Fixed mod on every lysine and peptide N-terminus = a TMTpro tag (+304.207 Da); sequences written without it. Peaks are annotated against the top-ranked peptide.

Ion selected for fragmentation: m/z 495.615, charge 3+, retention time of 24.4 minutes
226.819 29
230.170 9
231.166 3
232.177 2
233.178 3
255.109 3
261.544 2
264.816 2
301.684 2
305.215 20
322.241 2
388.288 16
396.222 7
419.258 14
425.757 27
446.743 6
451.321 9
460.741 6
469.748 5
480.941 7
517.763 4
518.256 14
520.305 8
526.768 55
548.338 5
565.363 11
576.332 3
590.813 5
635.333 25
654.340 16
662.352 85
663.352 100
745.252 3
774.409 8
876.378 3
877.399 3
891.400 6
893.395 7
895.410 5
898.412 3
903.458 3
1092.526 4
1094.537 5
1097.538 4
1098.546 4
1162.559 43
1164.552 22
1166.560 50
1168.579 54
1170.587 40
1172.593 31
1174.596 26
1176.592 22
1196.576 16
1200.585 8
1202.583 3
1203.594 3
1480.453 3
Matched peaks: 305.22 is tag ion | 396.22 is b4^2 | 419.26 is b1 | 425.76 is y4^2 | 451.32 is y1 | 460.74 is b5^2 | 517.76 is b6^2 | 520.31 is b2 | 548.34 is y2-NH3 | 565.36 is y2 | 635.33 is b3 | 774.41 is b4-NH3 | 903.46 is b5-NH3
Candidate: NTDRENK (90%)
Mods: only the fixed ones
Elemental formula: C49[13C]14H107N15[15N]4O21
Theoretical neutral mass: 1483.8240 Da
Backbone bonds with an ion: 6 of 6
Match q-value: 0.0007
Neutral mass: 1483.823 Da
Residues the ladder does not order: none

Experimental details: The sample was prepared from Bdellovibrio bacteriovorus HD100. Experimental condition: strain: HD100 and K-12 MG1655; material: cell pellet; genotype: wild type; medium: Ca/HEPES buffer. Digestion protease: trypsin. Instrument = Orbitrap Fusion Lumos.